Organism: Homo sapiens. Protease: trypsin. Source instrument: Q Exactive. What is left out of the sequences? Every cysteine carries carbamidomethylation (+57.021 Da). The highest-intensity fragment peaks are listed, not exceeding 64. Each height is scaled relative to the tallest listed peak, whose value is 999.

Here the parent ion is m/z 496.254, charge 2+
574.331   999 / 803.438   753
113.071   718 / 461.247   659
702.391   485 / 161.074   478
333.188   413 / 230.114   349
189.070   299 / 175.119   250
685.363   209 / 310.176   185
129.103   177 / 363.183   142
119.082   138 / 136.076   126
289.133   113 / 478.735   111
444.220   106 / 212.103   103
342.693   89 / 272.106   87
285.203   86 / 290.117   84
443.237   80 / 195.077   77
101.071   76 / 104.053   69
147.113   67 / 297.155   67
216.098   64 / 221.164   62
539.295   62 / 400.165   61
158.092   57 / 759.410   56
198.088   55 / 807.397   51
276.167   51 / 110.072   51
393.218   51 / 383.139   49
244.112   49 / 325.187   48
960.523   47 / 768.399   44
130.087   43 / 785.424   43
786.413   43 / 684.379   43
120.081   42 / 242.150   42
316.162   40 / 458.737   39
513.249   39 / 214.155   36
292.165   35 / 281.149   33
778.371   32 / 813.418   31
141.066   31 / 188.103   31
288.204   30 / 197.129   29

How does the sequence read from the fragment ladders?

The precursor has m/z 496.254 and charge 2+, which gives a neutral mass of 990.493 Da.

Here is the y series, read from the C-terminus and starting from water plus a proton (19.018):
y1 175.119: +156.101 = R
y2 276.167: +101.048 = T
y3 333.188: +57.021 = G
y4 461.247: +128.059 = Q
y5 574.331: +113.084 = L/I
y6 702.391: +128.060 = Q
y7 803.438: +101.047 = T
Beyond the last y ion, up to the whole peptide (MH+): 188.06 = possibly G + M, or S + T (order not shown)

We read the b series from the N-terminus, starting from a proton (1.007):
b2 189.070: +188.063 = possibly G + M, or S + T (order not shown)
b3 290.117: +101.047 = T

That gives [gap 188.063]TQLQGTR; these steps do not settle the rest. L is written for L/I.

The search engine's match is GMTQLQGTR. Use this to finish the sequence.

GM weighs 188.062, for the gap of 188.063.
Peptide mass: 990.492 Da (calculated).

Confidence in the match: 99%
Labelled peaks:
101.07: Q immonium
104.05: M immonium
158.09: y(1)-NH3+
161.07: a(2)+
175.12: y(1)+
189.07: b(2)+
212.10: int. TQ-H2O
214.16: int. QL-CO
230.11: int. TQ
242.15: int. QL
272.11: b(3)-H2O+
276.17: y(2)+
290.12: b(3)+
316.16: y(3)-NH3+
333.19: y(3)+
342.69: y(6)-H2O++
393.22: y(7)-H2O++
400.17: b(4)-H2O+
443.24: y(4)-H2O+
444.22: y(4)-NH3+
458.74: y(8)-H2O++
461.25: y(4)+
513.25: b(5)-H2O+
574.33: y(5)+
684.38: y(6)-H2O+
685.36: y(6)-NH3+
702.39: y(6)+
785.42: y(7)-H2O+
786.41: y(7)-NH3+
803.44: y(7)+